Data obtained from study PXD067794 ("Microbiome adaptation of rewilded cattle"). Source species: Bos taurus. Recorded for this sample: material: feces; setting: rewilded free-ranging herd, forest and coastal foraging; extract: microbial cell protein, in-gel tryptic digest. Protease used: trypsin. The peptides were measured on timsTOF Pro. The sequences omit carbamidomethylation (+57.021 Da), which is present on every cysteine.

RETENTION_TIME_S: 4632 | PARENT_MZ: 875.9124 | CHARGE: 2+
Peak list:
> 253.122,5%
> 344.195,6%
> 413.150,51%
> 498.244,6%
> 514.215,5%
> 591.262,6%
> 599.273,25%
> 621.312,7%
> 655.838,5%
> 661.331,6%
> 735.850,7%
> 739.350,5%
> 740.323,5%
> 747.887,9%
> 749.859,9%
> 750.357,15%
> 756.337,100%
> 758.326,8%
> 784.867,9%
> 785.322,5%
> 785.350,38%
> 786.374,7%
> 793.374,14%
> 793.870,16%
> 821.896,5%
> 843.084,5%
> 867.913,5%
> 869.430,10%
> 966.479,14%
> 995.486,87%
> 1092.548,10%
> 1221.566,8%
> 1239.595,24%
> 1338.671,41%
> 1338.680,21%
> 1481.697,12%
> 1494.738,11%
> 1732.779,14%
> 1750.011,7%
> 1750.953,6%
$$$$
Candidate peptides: {"RAPCNWPLPFVCSF": "99%"}
PTMs: only the fixed ones
Monoisotopic mass: 1749.8120 Da
Error: -1.0 ppm
Measured neutral mass: 1749.810 Da
Order taken from the database: R1-N5
Ions assigned:
y(2)+ 253.122
internal PFV 344.195
y(3)+ 413.150
b(8)++ 498.244
internal PFVCS 591.262
b(5)+ 599.273
b(11)-NH3++ 661.331
b(12)++ 749.859
b(12)++ isotope 750.357
y(6)+ 756.337
b(13)-NH3++ 784.867
b(6)+ 785.350
b(13)++ 793.374
b(13)++ isotope 793.870
y(7)+ 869.430
y(8)+ 966.479
b(8)+ 995.486
b(9)+ 1092.548
b(10)+ 1239.595
b(11)+ 1338.680
b(12)-NH3+ 1481.697